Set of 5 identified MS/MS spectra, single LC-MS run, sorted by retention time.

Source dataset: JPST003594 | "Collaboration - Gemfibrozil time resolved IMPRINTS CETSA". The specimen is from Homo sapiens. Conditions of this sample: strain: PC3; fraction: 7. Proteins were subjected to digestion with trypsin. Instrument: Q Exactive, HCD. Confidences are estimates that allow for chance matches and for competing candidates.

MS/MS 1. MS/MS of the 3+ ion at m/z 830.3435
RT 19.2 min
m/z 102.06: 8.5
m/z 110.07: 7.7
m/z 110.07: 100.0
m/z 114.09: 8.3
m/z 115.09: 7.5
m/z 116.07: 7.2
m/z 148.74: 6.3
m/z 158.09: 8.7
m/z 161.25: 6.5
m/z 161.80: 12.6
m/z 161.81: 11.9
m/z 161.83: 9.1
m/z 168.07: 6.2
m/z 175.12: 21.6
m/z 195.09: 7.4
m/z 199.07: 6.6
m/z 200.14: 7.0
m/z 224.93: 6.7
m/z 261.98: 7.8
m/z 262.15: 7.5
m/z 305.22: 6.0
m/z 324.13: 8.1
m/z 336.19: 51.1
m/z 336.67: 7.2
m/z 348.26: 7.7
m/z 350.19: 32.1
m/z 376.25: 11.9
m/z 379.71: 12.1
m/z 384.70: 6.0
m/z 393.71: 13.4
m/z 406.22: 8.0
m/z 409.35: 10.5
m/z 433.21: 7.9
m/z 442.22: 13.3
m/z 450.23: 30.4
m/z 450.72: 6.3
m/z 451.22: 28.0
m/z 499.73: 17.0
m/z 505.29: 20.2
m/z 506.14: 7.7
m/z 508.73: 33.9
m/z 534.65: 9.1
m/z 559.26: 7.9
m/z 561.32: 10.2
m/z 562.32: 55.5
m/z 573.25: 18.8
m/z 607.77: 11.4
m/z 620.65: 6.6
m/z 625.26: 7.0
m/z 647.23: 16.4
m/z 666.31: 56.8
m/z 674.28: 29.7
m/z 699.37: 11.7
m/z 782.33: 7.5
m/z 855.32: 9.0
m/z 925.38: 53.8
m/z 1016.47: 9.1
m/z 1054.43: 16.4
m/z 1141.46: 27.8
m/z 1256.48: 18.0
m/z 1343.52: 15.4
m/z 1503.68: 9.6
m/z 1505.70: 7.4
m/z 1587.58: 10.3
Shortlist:
1. (+304.21)-AEGHSDDESDSEGSDSESTSR at M+1 (near certain, 99%)
Calculated monoisotopic mass: 2487.0078 Da
Explained intensity: 70%
Protein match: Serine/threonine-protein kinase 26 (STK26, Q9P289)
Location: 296-316
Annotated peaks: 102.06 = imm E, 110.07 = imm H, 158.09 = y1-NH3, 175.12 = y1, 195.09 = int GH, 262.15 = y2, 305.22 = tag ion, 324.13 = int EGH, 348.26 = a1, 350.19 = b4^2, 376.25 = b1, 384.70 = b5-H2O^2, 393.71 = b5^2, 433.21 = y4-NH3, 442.22 = b6-H2O^2, 450.23 = y4, 451.22 = b6^2, 499.73 = b7-H2O^2, 505.29 = b2, 508.73 = b7^2, 562.32 = b3, 573.25 = b8^2, 607.77 = b9-H2O^2, 666.31 = y6, 674.28 = b10^2, 699.37 = b4, 925.38 = y9, 1016.47 = b7, 1054.43 = y10, 1141.46 = y11, 1256.48 = y12, 1343.52 = y13, 1587.58 = y15

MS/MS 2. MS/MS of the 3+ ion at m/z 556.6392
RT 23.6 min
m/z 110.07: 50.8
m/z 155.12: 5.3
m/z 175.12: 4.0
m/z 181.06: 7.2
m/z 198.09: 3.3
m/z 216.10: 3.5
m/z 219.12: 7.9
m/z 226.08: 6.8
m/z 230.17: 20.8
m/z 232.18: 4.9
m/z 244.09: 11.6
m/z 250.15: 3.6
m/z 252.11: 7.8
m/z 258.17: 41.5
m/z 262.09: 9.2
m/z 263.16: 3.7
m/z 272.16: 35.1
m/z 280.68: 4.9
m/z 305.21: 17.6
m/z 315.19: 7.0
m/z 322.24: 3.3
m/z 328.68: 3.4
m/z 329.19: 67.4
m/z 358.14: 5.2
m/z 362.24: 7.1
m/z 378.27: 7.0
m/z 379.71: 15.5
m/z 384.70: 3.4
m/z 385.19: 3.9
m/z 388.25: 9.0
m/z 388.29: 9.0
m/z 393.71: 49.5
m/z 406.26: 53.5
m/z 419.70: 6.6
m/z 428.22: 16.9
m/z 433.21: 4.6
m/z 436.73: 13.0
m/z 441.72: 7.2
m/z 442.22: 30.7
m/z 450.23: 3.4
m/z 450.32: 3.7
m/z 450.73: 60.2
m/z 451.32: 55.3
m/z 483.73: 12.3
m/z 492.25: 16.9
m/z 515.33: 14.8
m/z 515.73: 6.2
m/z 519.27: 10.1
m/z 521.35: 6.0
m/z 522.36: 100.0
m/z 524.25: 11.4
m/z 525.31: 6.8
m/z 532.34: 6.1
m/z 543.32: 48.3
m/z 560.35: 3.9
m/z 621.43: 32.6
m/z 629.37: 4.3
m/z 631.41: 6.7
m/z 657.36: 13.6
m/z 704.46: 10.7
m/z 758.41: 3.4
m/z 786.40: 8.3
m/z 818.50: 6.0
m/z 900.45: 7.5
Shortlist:
1. (+304.21)-THNENM(+15.99)VAK(+304.21) (near certain, 99%)
Calculated monoisotopic mass: 1666.8958 Da
Explained intensity: 74%
Protein match: Large ribosomal subunit protein uL1 (RPL10A, P62906)
Location: 139-147
Cleavage: one end was not made by the enzyme
Annotated peaks: 110.07 = imm H, 216.10 = int NE-CO, 226.08 = int NE-H2O, 244.09 = int NE, 252.11 = int HN, 262.09 = int NM(+15.99), 263.16 = b2-H2O^2, 272.16 = b2^2, 305.21 = tag ion, 329.19 = b3^2, 358.14 = int NEN, 378.27 = a1, 384.70 = b4-H2O^2, 385.19 = b4-NH3^2, 393.71 = b4^2, 406.26 = b1, 441.72 = b5-H2O^2, 442.22 = b5-NH3^2, 450.73 = b5^2, 451.32 = y1, 515.33 = a2, 515.73 = b6-NH3^2, 522.36 = y2, 524.25 = b6^2, 525.31 = b2-H2O, 543.32 = b2, 621.43 = y3, 629.37 = a3, 657.36 = b3, 704.46 = y4-CH4SO, 758.41 = a4, 786.40 = b4, 818.50 = y5-CH4SO, 900.45 = b5

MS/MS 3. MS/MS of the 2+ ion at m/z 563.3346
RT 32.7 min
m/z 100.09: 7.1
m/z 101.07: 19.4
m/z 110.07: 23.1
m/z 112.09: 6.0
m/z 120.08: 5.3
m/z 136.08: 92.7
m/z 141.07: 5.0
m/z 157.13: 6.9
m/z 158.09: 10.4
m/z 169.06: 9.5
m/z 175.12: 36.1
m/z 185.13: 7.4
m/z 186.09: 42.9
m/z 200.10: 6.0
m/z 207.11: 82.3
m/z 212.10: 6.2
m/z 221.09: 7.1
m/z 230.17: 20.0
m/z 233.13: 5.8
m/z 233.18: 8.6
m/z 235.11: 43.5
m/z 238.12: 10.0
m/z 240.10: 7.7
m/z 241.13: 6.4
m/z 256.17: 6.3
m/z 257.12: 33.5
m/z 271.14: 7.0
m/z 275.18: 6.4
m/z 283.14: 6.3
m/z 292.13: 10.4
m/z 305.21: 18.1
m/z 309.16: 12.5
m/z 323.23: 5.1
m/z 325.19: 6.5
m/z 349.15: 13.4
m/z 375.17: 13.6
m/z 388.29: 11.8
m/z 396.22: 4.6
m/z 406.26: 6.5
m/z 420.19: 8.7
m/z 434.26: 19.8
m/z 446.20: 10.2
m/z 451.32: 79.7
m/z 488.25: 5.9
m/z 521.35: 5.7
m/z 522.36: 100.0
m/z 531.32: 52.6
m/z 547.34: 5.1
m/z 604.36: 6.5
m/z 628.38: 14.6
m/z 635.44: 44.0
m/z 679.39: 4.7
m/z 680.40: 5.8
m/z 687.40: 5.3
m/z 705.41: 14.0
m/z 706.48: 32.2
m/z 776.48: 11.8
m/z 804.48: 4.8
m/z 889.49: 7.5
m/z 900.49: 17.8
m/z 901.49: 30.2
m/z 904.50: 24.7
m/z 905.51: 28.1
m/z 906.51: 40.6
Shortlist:
1. AYGQALAK(+304.21) (near certain, 99%)
Calculated monoisotopic mass: 1124.6514 Da
Explained intensity: 55%
Protein match: Transketolase (TKT, P29401)
Location: 320-327
Annotated peaks: 101.07 = imm Q, 136.08 = imm Y, 157.13 = int AL-CO, 158.09 = int GQ-CO, 185.13 = int AL, 186.09 = int GQ, 200.10 = int QA, 207.11 = a2, 221.09 = int YG, 235.11 = b2, 256.17 = int ALA, 257.12 = int GQA, 292.13 = b3, 305.21 = tag ion, 349.15 = int YGQ, 420.19 = b4, 451.32 = y1, 522.36 = y2, 635.44 = y3, 706.48 = y4

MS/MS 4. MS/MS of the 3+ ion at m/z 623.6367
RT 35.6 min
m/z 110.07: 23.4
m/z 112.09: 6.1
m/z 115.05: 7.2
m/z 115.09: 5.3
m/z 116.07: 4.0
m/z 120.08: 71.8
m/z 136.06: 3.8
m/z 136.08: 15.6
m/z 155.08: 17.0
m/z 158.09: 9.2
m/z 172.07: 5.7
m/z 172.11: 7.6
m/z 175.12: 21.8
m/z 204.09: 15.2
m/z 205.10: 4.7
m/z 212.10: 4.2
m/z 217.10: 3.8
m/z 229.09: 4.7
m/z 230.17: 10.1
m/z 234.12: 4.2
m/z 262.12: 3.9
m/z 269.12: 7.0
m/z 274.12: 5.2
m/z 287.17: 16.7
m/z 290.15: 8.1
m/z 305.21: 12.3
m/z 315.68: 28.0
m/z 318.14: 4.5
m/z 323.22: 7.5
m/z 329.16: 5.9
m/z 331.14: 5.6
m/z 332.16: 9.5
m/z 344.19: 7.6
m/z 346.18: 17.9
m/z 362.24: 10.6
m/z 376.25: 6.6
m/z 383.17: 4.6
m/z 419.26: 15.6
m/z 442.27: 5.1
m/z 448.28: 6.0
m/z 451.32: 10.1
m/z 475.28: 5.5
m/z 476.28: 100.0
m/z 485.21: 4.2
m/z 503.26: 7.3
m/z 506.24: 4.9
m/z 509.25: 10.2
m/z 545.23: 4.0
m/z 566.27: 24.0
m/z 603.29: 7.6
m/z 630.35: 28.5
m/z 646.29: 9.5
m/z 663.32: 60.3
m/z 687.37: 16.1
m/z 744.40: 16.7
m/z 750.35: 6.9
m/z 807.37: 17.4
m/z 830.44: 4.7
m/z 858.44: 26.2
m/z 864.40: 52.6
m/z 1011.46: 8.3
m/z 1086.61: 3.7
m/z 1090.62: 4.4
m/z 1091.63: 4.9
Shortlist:
1. (+304.21)-GGGPGGGNFGGSPGYGGGR (near certain, 99%)
Calculated monoisotopic mass: 1867.8886 Da
Explained intensity: 75%
Protein match: Heterogeneous nuclear ribonucleoproteins A2/B1 (HNRNPA2B1, P22626)
Location: 248-266
Cleavage: one end was not made by the enzyme
Annotated peaks: 112.09 = imm R-NH3, 115.05 = int GG, 120.08 = imm F, 136.08 = imm Y, 155.08 = int GP, 158.09 = y1-NH3, 172.07 = int GN, 175.12 = y1, 205.10 = int FG, 212.10 = int GGP, 229.09 = int GGN, 234.12 = int NF-CO, 262.12 = int NF, 269.12 = int GGPG, 305.21 = tag ion, 318.14 = int PGY, 329.16 = y4-NH3, 332.16 = y7^2, 346.18 = y4, 362.24 = b1, 383.17 = int PGGGN, 419.26 = b2, 448.28 = a3, 476.28 = b3, 506.24 = y11^2, 509.25 = y5, 566.27 = y6, 630.35 = b5, 646.29 = y7-NH3, 663.32 = y7, 687.37 = b6, 744.40 = b7, 750.35 = y8, 807.37 = y9, 830.44 = a8, 858.44 = b8, 864.40 = y10, 1011.46 = y11

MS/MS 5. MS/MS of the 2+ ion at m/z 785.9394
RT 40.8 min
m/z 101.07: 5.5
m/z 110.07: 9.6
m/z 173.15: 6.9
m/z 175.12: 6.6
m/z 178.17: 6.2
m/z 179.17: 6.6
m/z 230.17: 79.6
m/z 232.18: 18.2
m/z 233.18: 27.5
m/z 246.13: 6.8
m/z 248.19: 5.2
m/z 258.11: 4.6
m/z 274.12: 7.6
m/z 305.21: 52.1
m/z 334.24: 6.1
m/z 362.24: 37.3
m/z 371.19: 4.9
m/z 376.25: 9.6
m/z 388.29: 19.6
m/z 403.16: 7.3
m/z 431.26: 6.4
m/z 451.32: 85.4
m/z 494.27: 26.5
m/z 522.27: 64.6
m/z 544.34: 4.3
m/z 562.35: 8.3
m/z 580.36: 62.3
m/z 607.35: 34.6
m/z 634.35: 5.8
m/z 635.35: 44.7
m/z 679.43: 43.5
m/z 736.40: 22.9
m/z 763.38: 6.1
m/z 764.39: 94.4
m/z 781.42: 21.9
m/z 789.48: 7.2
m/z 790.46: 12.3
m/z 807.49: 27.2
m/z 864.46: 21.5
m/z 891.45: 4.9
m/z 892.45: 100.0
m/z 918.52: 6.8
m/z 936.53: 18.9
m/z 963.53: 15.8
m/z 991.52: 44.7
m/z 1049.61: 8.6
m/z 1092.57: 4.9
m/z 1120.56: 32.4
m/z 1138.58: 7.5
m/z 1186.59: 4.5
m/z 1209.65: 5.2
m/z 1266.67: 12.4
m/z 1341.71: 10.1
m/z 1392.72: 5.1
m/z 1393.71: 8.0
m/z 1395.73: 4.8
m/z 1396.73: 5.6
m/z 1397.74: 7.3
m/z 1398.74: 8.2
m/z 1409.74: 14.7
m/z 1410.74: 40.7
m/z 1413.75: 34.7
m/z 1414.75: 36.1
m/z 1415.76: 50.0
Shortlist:
1. (+304.21)-GC(+57.02)LEQVEK(+304.21) (near certain, 99%)
Calculated monoisotopic mass: 1569.8682 Da
Explained intensity: 65%
Protein match: Alpha-actinin-1 (ACTN1, P12814)
Location: 369-376
Cleavage: one end was not made by the enzyme
Annotated peaks: 101.07 = imm Q, 246.13 = int C(+57.02)L-CO, 258.11 = int EQ, 274.12 = int C(+57.02)L, 305.21 = tag ion, 334.24 = a1, 362.24 = b1, 371.19 = int LEQ, 403.16 = int C(+57.02)LE, 451.32 = y1, 494.27 = a2, 522.27 = b2, 562.35 = y2-H2O, 580.36 = y2, 607.35 = a3, 635.35 = b3, 679.43 = y3, 736.40 = a4, 764.39 = b4, 789.48 = y4-H2O, 790.46 = y4-NH3, 807.49 = y4, 864.46 = a5, 892.45 = b5, 918.52 = y5-H2O, 936.53 = y5, 963.53 = a6, 991.52 = b6, 1049.61 = y6, 1092.57 = a7, 1120.56 = b7, 1209.65 = y7